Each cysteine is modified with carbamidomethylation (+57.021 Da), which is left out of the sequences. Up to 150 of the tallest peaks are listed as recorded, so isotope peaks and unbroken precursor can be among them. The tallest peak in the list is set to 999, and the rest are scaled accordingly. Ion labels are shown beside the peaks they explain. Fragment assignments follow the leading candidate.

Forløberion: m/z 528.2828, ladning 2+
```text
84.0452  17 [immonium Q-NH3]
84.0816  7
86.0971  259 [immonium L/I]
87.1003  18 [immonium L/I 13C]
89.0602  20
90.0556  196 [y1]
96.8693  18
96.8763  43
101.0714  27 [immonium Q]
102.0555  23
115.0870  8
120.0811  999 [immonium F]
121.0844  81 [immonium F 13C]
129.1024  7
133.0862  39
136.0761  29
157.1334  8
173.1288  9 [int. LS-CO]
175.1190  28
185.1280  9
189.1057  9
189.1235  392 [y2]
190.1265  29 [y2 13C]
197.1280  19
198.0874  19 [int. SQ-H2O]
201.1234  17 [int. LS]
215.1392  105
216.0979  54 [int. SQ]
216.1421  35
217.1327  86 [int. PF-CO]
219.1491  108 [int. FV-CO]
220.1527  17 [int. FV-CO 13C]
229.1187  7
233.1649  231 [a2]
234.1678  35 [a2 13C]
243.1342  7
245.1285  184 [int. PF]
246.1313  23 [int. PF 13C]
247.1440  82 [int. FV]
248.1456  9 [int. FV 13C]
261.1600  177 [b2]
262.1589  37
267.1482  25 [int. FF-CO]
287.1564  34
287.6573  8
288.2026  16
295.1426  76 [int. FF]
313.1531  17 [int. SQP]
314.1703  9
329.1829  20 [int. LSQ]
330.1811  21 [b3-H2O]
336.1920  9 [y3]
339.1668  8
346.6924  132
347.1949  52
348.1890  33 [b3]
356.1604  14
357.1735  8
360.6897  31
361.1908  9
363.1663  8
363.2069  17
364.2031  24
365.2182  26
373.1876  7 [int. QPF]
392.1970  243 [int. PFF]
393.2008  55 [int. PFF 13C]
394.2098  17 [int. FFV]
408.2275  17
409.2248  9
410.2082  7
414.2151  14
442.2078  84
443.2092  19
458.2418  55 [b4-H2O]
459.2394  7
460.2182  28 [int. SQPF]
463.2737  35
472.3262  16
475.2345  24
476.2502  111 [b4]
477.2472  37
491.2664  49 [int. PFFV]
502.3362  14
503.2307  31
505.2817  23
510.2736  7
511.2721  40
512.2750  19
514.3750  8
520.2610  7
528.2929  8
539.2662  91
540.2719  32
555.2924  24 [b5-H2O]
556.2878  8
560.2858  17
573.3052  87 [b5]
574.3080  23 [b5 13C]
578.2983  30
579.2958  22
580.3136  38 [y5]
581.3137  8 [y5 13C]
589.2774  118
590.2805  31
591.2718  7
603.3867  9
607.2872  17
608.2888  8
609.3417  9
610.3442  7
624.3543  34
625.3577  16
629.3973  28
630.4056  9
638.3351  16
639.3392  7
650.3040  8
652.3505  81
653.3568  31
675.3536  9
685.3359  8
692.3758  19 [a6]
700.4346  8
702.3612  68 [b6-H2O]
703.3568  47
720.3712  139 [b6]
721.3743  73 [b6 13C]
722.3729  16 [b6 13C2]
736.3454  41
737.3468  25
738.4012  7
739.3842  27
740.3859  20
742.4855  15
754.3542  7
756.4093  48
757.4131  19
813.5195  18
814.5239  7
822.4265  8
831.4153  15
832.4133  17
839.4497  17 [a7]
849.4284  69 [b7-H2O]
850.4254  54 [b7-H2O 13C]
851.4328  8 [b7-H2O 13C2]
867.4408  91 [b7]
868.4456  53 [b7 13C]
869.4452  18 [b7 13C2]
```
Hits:
  FLSQPFFVA - 99%
Chemical formula: C54H74N10O12; Precursor error: +2.2 ppm; Cleavages seen: 7 of 8; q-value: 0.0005; Specificity: one end was not made by the enzyme; Stretches of unproven order: F1-L2

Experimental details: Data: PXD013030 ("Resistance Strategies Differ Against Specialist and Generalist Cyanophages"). enzyme=trypsin. Fragmentation by HCD; spectra measured on Q Exactive.